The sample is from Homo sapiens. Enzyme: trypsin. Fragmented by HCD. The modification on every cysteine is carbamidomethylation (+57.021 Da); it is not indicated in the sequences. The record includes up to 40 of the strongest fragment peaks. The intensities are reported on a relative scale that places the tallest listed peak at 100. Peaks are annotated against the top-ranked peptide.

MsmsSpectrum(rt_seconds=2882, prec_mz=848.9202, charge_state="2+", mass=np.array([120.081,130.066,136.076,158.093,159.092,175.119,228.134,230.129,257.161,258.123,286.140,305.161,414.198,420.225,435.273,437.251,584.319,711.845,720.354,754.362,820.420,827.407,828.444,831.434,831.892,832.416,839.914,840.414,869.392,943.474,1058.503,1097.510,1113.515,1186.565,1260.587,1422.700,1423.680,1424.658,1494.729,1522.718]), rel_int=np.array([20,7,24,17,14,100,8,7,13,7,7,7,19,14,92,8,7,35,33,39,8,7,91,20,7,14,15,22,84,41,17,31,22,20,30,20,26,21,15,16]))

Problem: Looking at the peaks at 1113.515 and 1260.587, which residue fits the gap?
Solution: Gap: 147.072 | Match: phenylalanine (F) | Residue mass: 147.068

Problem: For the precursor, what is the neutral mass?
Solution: Applying (m/z − 1.00728) × 2 yields 1695.826 Da.

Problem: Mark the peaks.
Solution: 175.119 y1 | 437.251 y3 | 584.319 y4 | 828.444 y6 | 943.474 y7 | 1058.503 y8 | 1186.565 y9 | 720.354 y11^2 | 258.123 b2 | 754.362 b6 | 869.392 b7 | 1113.515 b9 | 1260.587 b10 | 1522.718 b12 | 158.093 y1-17 | 257.161 y2-17 | 420.225 y3-17 | 1422.700 y11-17 | 711.845 y11-17^2 | 230.129 a2 | 1494.729 a12 | 839.914 parent-18^2 | 840.414 parent-17^2 | 120.081 F immonium | 136.076 Y immonium | 159.092 W immonium

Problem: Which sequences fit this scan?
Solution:
* WAPRQDDMLFYVR 98%